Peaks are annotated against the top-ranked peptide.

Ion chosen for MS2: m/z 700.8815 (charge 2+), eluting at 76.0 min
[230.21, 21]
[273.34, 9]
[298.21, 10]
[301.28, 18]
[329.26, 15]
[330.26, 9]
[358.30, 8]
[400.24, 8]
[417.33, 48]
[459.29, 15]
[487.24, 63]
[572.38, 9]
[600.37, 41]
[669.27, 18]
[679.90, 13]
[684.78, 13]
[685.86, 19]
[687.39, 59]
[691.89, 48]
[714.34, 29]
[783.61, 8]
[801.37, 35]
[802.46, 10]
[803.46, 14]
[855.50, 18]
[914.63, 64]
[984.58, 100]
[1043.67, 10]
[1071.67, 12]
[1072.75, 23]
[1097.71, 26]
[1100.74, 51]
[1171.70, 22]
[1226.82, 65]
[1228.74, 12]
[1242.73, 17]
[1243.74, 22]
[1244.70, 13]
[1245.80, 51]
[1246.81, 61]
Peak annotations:
mz,ion
417.33,y3
714.34,y6
801.37,y7
914.63,y8
1043.67,y9
1100.74,y10
301.28,b1
358.30,b2
487.24,b3
600.37,b4
687.39,b5
855.50,b7
984.58,b8
1097.71,b9
1226.82,b10
400.24,y3-NH3
783.61,y7-H2O
273.34,a1
459.29,a3
572.38,a4
691.89,p-H2O++
802.46,y7 M+1
Rank 1: (tmt)-AGELSPAEIER (confidence 99%)
PTMs: a TMT 6/10/11-plex tag on the N-terminus; Precursor error: -1.8 ppm; Backbone bonds with an ion: 9 of 10; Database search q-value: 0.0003; Taxon: Paratrimastix pyriformis; Precursor neutral mass: 1399.748 Da; Order not fixed by the main ion series: P6-A7

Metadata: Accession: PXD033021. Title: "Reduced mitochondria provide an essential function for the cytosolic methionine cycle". Derived from Paratrimastix pyriformis. The study maps the subcellular proteome of the free-living anaerobic flagellate Paratrimastix pyriformis, which has reduced mitochondria, using LOPIT. Differential centrifugation fractions were TMT-labelled, pooled into one multiplex and split into high-pH reversed-phase fractions, to assign proteins to organelles including those of one-carbon folate metabolism. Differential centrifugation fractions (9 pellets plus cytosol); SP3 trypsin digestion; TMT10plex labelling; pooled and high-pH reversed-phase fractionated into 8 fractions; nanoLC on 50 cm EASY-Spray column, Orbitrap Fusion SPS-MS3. Protease: trypsin. Recorded with CID fragmentation (instrument: Orbitrap Fusion). MS2 resolution: low (0.5 m/z tolerance).